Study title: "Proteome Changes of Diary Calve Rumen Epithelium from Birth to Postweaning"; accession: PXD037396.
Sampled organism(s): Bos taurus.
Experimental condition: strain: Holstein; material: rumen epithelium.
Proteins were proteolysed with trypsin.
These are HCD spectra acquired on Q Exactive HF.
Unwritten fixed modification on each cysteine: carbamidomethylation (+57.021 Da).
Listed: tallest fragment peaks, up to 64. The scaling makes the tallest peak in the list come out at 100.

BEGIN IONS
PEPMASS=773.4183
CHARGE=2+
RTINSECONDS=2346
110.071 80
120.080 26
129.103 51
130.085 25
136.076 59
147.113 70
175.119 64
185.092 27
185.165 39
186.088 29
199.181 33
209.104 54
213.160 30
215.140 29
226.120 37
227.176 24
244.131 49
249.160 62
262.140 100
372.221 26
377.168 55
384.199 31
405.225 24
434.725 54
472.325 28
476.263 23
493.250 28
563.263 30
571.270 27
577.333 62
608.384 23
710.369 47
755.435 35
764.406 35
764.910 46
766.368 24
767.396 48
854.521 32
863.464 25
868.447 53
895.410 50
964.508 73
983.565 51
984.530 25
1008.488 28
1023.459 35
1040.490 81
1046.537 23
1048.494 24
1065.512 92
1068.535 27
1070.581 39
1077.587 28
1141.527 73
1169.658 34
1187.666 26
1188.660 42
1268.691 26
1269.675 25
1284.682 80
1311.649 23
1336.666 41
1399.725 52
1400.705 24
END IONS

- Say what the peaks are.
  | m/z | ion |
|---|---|
| 120.080 | imm F |
| 129.103 | y1-H2O+ |
| 130.085 | y1-NH3+ |
| 147.113 | y1+ |
| 244.131 | y2-H2O+ |
| 262.140 | y2+ |
| 377.168 | y3+ |
| 563.263 | y5+ |
| 608.384 | b5+ |
| 764.406 | prec-H2O++ |
| 764.910 | prec-NH3++ |
| 854.521 | b7+ |
| 983.565 | b8+ |
| 1048.494 | y9-H2O+ |
| 1070.581 | b9+ |
| 1169.658 | b10+ |
| 1284.682 | b11+ |
| 1399.725 | b12+ |

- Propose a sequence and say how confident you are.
    RPIIQFVESVDDK - 99%
Probably mixed in: NAGLHCLELGLTGDTGPHAMVR/3 at m/z 773.71, with y1+ 175.119, b2+ 186.088, y3+ 405.225, y4+ 476.263, b5+ 493.250, y6+ 710.369, b7+ 766.368, y7+ 767.396, y8+ 868.447, b8+ 895.410, b9+ 1008.488, y10+ 1040.490, b10+ 1065.512, y13+ 1311.649, b13+ 1336.666